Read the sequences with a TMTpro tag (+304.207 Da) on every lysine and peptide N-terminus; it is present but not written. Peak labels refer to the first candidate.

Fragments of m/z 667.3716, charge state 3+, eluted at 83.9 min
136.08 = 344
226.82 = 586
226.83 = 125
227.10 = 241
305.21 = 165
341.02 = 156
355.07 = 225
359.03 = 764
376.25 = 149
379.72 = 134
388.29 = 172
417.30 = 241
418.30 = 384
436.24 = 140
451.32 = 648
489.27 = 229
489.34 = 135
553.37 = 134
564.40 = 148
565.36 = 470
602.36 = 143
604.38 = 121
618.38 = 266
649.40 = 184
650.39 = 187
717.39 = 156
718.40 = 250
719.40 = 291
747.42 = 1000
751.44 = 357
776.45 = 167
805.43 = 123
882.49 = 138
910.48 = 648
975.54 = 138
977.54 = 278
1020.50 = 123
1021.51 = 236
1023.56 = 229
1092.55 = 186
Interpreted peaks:
immonium Y 136.08
internal PE 227.10
intact tag 305.21
b(1) 376.25
y(1) 451.32
y(5)++ 489.27
b(2) 489.34
y(2) 565.36
b(3) 618.38
b(4) 747.42
y(3) 751.44
a(5) 882.49
b(5) 910.48
y(5) 977.54
b(6) 1023.56
Possible peptides:
#1 ALEEYLPEWNK - near certain
Modified residues: only the fixed ones | Calculated monoisotopic mass: 1999.0912 Da | Error: +0.9 ppm | Backbone bonds with an ion: 9 of 10 | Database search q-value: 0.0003 | Order taken from the database: P7-E8

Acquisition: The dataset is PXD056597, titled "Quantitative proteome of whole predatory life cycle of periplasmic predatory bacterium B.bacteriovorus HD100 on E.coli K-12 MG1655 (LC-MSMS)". Material from Bdellovibrio bacteriovorus HD100 was analysed. Experimental condition: strain: HD100 and K-12 MG1655; material: cell pellet; genotype: wild type; medium: Ca/HEPES buffer. Proteins were digested with trypsin. The instrument was Orbitrap Fusion Lumos.